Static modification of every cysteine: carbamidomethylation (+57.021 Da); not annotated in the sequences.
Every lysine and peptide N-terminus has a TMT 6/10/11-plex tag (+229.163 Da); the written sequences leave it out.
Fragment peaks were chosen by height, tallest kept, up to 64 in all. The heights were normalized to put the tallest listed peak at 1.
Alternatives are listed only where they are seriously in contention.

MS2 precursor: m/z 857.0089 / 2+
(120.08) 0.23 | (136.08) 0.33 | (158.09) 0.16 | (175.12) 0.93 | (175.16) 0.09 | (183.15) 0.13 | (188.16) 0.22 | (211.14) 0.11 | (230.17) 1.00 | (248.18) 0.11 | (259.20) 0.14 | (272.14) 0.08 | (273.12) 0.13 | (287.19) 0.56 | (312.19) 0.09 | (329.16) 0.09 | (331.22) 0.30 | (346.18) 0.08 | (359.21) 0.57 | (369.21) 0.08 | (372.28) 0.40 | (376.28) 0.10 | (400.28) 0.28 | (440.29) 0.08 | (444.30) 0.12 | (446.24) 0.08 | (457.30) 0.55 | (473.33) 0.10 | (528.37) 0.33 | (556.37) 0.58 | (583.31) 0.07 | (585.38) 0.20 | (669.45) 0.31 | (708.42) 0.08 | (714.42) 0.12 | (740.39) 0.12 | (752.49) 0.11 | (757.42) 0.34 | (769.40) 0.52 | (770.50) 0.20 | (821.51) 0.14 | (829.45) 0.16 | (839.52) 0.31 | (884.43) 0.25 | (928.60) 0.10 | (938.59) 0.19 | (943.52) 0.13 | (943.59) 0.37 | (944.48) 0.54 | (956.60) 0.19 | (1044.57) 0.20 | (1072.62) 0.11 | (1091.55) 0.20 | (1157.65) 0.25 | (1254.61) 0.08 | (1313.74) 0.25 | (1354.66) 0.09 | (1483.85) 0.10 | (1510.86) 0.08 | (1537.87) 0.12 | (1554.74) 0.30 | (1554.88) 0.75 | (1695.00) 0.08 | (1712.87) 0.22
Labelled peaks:
175.12: y1
446.24: y4
757.42: y7
943.52: y9
1044.57: y10
1157.65: y11
1313.74: y13
287.19: b1
400.28: b2
457.30: b3
556.37: b4
669.45: b5
770.50: b6
956.60: b8
158.09: y1-NH3
272.14: y2-H2O
273.12: y2-NH3
740.39: y7-NH3
752.49: b6-H2O
839.52: b7-H2O
938.59: b8-H2O
259.20: a1
372.28: a2
528.37: a4
928.60: a8
183.15: int(PL-CO)
211.14: int(PL)
312.19: int(PLT)
369.21: int(PLTG)
583.31: int(PLTGVD)
230.17: tag ion
Possible sequences:
- GLGVLTSVPLTGVDR (firm)
Mods: only the fixed ones
Formula: C73[13C]4H134N19[15N]O23
Error: -0.2 ppm
Matched intensity: 55%
Bond coverage: 9 of 14
Observed mass: 1712.003 Da

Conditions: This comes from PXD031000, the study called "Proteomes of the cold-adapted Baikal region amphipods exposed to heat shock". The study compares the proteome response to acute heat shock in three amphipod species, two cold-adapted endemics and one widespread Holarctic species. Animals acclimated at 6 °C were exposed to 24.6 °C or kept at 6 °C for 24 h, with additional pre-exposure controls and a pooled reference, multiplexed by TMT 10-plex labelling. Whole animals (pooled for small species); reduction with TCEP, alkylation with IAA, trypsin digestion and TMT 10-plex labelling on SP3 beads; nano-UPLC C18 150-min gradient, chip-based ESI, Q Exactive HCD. Sample details: organism: Eulimnogammarus verrucosus; material: whole body; mixed conditions: heat shock (24.6 °C, 24 h), control 6 °C before and after exposition, pooled reference. Digest: trypsin. Analysis was carried out on Q Exactive. Multiply charged fragments may be listed at their singly charged m/z, since the data were charge-deconvoluted.